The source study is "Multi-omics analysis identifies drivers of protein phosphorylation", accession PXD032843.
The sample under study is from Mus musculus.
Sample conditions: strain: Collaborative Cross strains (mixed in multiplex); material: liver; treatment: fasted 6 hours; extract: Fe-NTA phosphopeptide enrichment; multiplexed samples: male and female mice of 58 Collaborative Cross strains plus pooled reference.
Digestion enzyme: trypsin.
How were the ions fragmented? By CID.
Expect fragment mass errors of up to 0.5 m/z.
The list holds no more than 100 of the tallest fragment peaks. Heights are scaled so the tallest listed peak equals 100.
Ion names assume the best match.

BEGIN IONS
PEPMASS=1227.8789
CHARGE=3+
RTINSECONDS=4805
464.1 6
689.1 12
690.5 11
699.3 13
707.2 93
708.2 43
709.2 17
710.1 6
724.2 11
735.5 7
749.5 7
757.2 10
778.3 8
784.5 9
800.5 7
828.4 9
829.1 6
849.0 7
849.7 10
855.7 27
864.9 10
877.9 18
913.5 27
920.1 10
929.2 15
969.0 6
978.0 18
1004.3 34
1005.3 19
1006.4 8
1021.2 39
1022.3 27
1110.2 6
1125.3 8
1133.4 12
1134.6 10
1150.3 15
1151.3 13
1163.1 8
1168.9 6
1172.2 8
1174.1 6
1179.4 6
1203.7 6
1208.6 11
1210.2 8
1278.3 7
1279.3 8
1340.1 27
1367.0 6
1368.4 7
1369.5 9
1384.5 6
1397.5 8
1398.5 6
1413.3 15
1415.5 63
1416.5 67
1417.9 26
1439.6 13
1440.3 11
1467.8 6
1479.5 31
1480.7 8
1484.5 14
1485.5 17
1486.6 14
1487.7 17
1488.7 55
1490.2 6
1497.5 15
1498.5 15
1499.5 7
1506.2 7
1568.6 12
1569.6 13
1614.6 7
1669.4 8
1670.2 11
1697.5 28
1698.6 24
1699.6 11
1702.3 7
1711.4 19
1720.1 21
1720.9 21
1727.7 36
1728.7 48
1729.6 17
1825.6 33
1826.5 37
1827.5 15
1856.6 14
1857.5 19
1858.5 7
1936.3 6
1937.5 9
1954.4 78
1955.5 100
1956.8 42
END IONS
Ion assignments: {"y7-H2O": 689.1, "y7": 707.2, "y7 isotope": 708.2, "b5": 757.2, "y8": 778.3, "b6": 828.4, "y10": 1004.3, "y10 isotope": 1005.3, "b8": 1110.2, "y11 or b21-H3PO4 2+": 1133.4, "b10": 1368.4, "y14-H2O": 1397.5, "y14": 1415.5, "y14 isotope": 1416.5, "b11-H2O or b27-H2O 2+": 1479.5, "y15": 1486.6, "b11": 1497.5, "b11 isotope": 1498.5, "b12": 1568.6, "b12 isotope": 1569.6, "b31 2+ or a13": 1669.4, "b13": 1697.5, "b13 isotope": 1698.6, "b32 2+": 1720.1, "y18": 1727.7, "y18 isotope": 1728.7, "b15": 1825.6, "b15 isotope": 1826.5, "b16-H3PO4 or y19": 1856.6}
Sequence: (tmt)-LEEGVAS(ph)DEEEAEGAEPGSAPGQEPEAPPPATPQ, 90%
Elemental formula: C149[13C]4H235N37[15N]O65P
Precursor error: +1.5 ppm
Share of listed intensity explained: 41%
Backbone bonds with an ion: 15 of 33
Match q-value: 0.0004
Measured neutral mass: 3680.615 Da
Residues the ladder does not order: L1-V5, S7-D8, G14-A15, P17-S19, P21-E24, P25-E26, P28-T32, P33-Q34